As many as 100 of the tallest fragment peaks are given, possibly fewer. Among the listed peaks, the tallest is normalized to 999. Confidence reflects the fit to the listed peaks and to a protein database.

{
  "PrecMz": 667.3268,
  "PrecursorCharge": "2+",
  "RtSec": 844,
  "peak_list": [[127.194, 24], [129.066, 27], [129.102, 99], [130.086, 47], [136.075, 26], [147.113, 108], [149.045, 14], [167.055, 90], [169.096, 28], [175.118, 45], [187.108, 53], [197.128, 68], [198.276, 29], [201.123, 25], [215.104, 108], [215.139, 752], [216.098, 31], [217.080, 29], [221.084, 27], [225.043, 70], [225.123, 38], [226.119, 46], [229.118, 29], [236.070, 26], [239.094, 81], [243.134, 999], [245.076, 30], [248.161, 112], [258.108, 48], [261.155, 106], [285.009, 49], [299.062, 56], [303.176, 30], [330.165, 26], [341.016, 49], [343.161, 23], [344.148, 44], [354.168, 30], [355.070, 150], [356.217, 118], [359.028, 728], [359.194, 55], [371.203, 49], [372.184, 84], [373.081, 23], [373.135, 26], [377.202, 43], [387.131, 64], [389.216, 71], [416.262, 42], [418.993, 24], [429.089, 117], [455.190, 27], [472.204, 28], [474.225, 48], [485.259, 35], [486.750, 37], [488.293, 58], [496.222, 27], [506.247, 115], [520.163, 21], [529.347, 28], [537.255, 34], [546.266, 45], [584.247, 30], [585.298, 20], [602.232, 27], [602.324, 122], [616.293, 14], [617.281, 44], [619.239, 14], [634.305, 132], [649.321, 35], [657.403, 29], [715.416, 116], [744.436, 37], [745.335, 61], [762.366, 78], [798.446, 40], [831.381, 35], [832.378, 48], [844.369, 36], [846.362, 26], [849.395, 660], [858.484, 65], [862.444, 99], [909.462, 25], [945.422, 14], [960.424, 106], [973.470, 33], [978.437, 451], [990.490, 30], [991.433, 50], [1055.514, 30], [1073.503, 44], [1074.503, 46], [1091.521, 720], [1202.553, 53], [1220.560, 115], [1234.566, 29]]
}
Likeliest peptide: LELESQQEETK [99%]
Elemental formula: C55H92N14O24
Error: -1.4 ppm
Matched intensity: 58%
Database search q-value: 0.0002
Neutral mass: 1332.639 Da
Order not fixed by the main ion series: none
Assignments: b2 (243.134); a2 (215.139); y9 (1091.521); y7 (849.395); y8 (978.437); y5 (634.305); b3 (356.217); y4 (506.247); y10 (1220.560); y2 (248.161); y1 (147.113); y8-18 (960.424); y1-18 (129.102); y6 (762.366); y6-17 (745.335); y3-18 (359.194); y10-18 (1202.553); y7-17 (832.378); QE internal (258.108); y1-17 (130.086); y9-17 (1074.503); y9^2 (546.266); y9-18 (1073.503); y5-17 (617.281); y3 (377.202); b2-18 (225.123); b4 (485.259); y7-18 (831.381); y9-18^2 (537.255); SQ internal (216.098); ES internal (217.080); LES internal (330.165); y5-18 (616.293)

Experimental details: Proteins were digested with trypsin. Fragmentation type: HCD.